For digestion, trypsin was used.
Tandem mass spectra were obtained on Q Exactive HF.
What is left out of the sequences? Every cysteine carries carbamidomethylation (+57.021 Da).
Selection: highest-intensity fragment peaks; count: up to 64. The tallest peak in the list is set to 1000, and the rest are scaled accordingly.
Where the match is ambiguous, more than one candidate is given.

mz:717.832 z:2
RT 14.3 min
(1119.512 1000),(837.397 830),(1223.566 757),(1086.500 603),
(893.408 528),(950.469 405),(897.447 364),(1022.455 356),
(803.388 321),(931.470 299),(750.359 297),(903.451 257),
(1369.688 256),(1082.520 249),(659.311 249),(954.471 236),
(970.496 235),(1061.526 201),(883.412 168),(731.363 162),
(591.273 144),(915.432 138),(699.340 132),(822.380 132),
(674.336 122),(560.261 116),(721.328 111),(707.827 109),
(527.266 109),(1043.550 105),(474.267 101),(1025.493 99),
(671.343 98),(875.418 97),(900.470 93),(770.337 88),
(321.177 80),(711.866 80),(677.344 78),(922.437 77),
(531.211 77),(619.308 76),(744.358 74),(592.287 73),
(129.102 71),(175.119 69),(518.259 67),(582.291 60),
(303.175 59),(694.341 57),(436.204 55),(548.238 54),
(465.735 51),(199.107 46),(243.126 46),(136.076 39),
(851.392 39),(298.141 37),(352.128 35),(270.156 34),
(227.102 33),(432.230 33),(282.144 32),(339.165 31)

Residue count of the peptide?
13 residues long.

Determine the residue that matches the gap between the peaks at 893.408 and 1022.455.
The distance between the peaks is 129.047, which fits the residue mass of glutamate (E), 129.043.

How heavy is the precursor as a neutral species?
Subtract 1.00728 from the m/z and multiply the result by 2: 1433.649 Da.

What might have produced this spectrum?
DVTPEATEAVCSR, probability 0.99

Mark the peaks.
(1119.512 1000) y10,(837.397 830) n/a,(1223.566 757) n/a,(1086.500 603) n/a,
(893.408 528) y8,(950.469 405) n/a,(897.447 364) n/a,(1022.455 356) y9,
(803.388 321) n/a,(931.470 299) n/a,(750.359 297) n/a,(903.451 257) n/a,
(1369.688 256) n/a,(1082.520 249) n/a,(659.311 249) n/a,(954.471 236) n/a,
(970.496 235) n/a,(1061.526 201) n/a,(883.412 168) n/a,(731.363 162) n/a,
(591.273 144) n/a,(915.432 138) n/a,(699.340 132) n/a,(822.380 132) y7,
(674.336 122) n/a,(560.261 116) y10++,(721.328 111) y6,(707.827 109) n/a,
(527.266 109) n/a,(1043.550 105) n/a,(474.267 101) n/a,(1025.493 99) n/a,
(671.343 98) n/a,(875.418 97) n/a,(900.470 93) n/a,(770.337 88) n/a,
(321.177 80) n/a,(711.866 80) n/a,(677.344 78) n/a,(922.437 77) n/a,
(531.211 77) n/a,(619.308 76) n/a,(744.358 74) n/a,(592.287 73) y5,
(129.102 71) n/a,(175.119 69) y1,(518.259 67) n/a,(582.291 60) n/a,
(303.175 59) n/a,(694.341 57) n/a,(436.204 55) n/a,(548.238 54) n/a,
(465.735 51) n/a,(199.107 46) n/a,(243.126 46) n/a,(136.076 39) n/a,
(851.392 39) n/a,(298.141 37) b3-H2O,(352.128 35) n/a,(270.156 34) n/a,
(227.102 33) n/a,(432.230 33) n/a,(282.144 32) n/a,(339.165 31) n/a
Likely interfering peptide: GSDRDKPTTLQLSGGSIDSSK/3 at m/z 717.03, with y3 321.177, y4 436.204, b6 659.311, y8 750.359, y9 837.397